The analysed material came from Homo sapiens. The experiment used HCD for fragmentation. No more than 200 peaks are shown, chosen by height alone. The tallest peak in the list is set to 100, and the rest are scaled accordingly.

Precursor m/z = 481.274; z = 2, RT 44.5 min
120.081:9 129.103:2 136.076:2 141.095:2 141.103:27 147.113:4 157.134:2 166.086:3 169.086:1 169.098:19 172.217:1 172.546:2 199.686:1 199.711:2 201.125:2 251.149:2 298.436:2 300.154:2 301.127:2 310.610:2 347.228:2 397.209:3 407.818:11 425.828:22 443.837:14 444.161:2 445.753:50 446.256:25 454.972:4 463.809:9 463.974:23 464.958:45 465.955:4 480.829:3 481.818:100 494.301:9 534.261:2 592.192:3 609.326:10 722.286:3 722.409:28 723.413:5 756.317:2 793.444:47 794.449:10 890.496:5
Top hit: APALDFSLK
Reliability: 0.99
Modified residues: none
Calculated monoisotopic mass: 960.5280 Da
Intensity explained: 49%
Bonds covered: 7 of 8
Source protein: Nicotinate-nucleotide pyrophosphorylase [carboxylating] (QPRT, Q15274)
Protein positions: 276-284
Measured neutral mass: 960.533 Da
Order taken from the database: S7-L8
Ions assigned:
ion	m/z
immonium F	120.08
y(1)-H2O	129.10
a(2)	141.10
y(1)	147.11
b(2)	169.10
internal SL	201.13
internal ALD	300.15
y(3)	347.23
internal PALD	397.21
y(8)^2+	445.75
y(8)^2+ isotope	446.26
y(4)	494.30
y(5)	609.33
y(6)	722.41
y(6) isotope	723.41
y(7)	793.44
y(7) isotope	794.45
y(8)	890.50